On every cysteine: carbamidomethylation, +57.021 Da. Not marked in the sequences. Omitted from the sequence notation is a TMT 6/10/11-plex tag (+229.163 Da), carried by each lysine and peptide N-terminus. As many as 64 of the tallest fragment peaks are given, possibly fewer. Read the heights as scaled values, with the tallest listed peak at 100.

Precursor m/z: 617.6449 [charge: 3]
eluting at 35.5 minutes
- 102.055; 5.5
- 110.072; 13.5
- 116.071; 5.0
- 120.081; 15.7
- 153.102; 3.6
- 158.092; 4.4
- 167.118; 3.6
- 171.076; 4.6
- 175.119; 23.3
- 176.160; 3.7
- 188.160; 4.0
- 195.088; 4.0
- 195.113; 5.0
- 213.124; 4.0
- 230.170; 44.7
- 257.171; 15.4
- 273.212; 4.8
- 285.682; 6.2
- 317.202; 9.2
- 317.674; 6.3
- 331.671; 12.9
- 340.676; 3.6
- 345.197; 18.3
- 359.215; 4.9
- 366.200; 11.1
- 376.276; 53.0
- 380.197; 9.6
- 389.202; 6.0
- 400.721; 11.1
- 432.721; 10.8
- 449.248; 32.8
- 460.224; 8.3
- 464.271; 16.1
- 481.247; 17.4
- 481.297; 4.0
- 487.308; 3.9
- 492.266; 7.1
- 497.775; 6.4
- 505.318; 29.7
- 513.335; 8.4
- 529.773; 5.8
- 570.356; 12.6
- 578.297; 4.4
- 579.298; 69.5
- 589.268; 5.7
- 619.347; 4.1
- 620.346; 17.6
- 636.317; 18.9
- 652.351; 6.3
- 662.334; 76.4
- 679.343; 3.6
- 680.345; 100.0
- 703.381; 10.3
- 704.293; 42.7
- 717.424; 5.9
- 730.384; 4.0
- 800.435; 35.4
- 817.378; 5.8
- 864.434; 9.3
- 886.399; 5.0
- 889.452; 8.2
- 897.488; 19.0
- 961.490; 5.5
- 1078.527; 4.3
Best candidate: DDEDISTEFGHK (prob. 99%)
Mass error: +1.6 ppm | Intensity explained: 30% | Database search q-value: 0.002 | Precursor neutral mass: 1849.913 Da | Specificity: one end was not made by the enzyme
Fragment annotation:
- 102.055; 5.5 immonium E
- 110.072; 13.5 immonium H
- 116.071; 5.0 n/a
- 120.081; 15.7 immonium F
- 153.102; 3.6 n/a
- 158.092; 4.4 n/a
- 167.118; 3.6 n/a
- 171.076; 4.6 n/a
- 175.119; 23.3 n/a
- 176.160; 3.7 n/a
- 188.160; 4.0 n/a
- 195.088; 4.0 n/a
- 195.113; 5.0 n/a
- 213.124; 4.0 n/a
- 230.170; 44.7 whole tag
- 257.171; 15.4 y2 2+
- 273.212; 4.8 n/a
- 285.682; 6.2 y3 2+
- 317.202; 9.2 a1
- 317.674; 6.3 n/a
- 331.671; 12.9 n/a
- 340.676; 3.6 n/a
- 345.197; 18.3 b1
- 359.215; 4.9 y4 2+
- 366.200; 11.1 n/a
- 376.276; 53.0 y1
- 380.197; 9.6 n/a
- 389.202; 6.0 n/a
- 400.721; 11.1 n/a
- 432.721; 10.8 n/a
- 449.248; 32.8 n/a
- 460.224; 8.3 b2
- 464.271; 16.1 n/a
- 481.247; 17.4 n/a
- 481.297; 4.0 n/a
- 487.308; 3.9 n/a
- 492.266; 7.1 n/a
- 497.775; 6.4 n/a
- 505.318; 29.7 n/a
- 513.335; 8.4 y2
- 529.773; 5.8 n/a
- 570.356; 12.6 y3
- 578.297; 4.4 n/a
- 579.298; 69.5 n/a
- 589.268; 5.7 b3
- 619.347; 4.1 n/a
- 620.346; 17.6 n/a
- 636.317; 18.9 n/a
- 652.351; 6.3 n/a
- 662.334; 76.4 n/a
- 679.343; 3.6 n/a
- 680.345; 100.0 n/a
- 703.381; 10.3 n/a
- 704.293; 42.7 b4
- 717.424; 5.9 y4
- 730.384; 4.0 n/a
- 800.435; 35.4 n/a
- 817.378; 5.8 b5
- 864.434; 9.3 n/a
- 886.399; 5.0 b6-H2O
- 889.452; 8.2 n/a
- 897.488; 19.0 n/a
- 961.490; 5.5 n/a
- 1078.527; 4.3 n/a

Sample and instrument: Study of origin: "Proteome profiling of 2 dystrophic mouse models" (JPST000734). Species sampled: Mus musculus. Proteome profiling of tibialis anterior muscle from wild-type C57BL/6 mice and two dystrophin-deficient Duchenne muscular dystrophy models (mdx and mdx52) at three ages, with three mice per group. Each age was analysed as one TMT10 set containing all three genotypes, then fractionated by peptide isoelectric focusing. Recorded for this sample: strain: C57BL/6 background; material: tibialis anterior muscle; health: mixed: healthy and Duchenne muscular dystrophy models; time: 80 weeks of age; multiplexed genotypes: wild type, mdx, mdx52 (3 mice each); fraction: IEF fraction 21. The peptides come from proteins digested with trypsin. The instrument was Q Exactive, and the fragmentation method was HCD.